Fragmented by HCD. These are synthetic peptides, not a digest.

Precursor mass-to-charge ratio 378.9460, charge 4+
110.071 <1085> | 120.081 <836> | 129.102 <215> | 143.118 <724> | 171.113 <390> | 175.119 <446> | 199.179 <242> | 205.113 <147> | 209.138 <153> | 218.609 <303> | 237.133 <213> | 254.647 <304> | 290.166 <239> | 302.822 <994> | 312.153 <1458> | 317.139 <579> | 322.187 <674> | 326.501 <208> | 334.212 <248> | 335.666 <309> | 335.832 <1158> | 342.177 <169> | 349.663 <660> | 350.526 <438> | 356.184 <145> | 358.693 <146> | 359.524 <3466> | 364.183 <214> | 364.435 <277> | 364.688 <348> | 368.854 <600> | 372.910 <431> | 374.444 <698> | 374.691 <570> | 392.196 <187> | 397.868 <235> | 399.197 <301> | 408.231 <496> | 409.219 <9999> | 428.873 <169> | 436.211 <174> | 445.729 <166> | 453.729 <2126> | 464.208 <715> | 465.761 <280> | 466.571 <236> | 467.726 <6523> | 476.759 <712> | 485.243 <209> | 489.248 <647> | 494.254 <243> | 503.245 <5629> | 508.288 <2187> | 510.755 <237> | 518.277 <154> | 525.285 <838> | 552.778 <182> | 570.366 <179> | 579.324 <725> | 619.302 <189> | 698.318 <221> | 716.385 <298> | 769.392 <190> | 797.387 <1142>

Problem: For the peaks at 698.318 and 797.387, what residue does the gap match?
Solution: The interval measures 99.069 and matches valine (V), residue mass 99.068.

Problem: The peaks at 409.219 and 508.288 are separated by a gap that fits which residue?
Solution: Measured gap 99.069 versus residue mass 99.068: a match to valine (V).

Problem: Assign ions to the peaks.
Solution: 175.12 y1, 322.19 y2, 409.22 y3, 205.11 y3++, 508.29 y4, 254.65 y4++, 579.32 y5, 290.17 y5++, 716.39 y6, 358.69 y6++, 408.23 y7++, 476.76 y8++, 525.29 y9++, 350.53 y9+++, 317.14 b2, 464.21 b3, 698.32 b5, 349.66 b5++, 797.39 b6, 399.20 b6++, 467.73 b7++, 312.15 b7+++, 503.25 b8++, 335.83 b8+++, 552.78 b9++, 368.85 b9+++, 397.87 b10+++, 392.20 y3-NH3, 436.21 a3, 769.39 a6, 374.44 precursor-H2O++++, 374.69 precursor-NH3++++, 143.12 int(AV-CO), 171.11 int(AV), 209.14 int(HV-CO), 237.13 int(HV), 110.07 imm H, 120.08 imm F

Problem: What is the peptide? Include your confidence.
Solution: RC(cam)FPHVHAVSFR
How sure: firm, 99%